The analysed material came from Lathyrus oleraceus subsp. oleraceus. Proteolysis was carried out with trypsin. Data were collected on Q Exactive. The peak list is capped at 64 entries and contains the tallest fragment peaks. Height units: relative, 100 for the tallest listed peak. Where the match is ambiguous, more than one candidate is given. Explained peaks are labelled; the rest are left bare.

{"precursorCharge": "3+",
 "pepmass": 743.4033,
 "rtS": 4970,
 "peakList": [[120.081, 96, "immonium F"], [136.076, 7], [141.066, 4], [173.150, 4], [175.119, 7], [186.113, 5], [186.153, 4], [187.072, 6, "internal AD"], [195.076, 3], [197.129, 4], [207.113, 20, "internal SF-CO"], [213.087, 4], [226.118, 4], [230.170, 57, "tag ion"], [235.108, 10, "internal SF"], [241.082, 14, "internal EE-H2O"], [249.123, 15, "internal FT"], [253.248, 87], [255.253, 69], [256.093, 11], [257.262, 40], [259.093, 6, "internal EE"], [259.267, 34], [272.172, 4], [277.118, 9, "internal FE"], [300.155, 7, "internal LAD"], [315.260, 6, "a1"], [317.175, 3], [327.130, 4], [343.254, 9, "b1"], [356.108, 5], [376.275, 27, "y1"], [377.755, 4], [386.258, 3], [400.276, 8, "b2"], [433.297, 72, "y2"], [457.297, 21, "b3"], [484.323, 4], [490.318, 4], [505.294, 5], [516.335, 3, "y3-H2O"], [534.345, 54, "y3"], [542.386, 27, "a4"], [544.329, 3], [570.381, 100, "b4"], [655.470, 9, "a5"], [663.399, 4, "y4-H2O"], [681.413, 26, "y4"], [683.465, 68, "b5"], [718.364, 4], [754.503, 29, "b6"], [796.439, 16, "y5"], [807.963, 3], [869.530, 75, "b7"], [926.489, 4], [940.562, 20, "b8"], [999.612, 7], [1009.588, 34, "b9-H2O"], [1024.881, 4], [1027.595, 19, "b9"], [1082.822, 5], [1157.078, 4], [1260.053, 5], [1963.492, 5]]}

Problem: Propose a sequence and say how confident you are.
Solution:
1) (tmt)-LGGLLADASFEEDFTGK(tmt) (99%)

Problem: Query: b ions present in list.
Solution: b1, b2, b3, b4, b5, b6, b7, b8 and b9.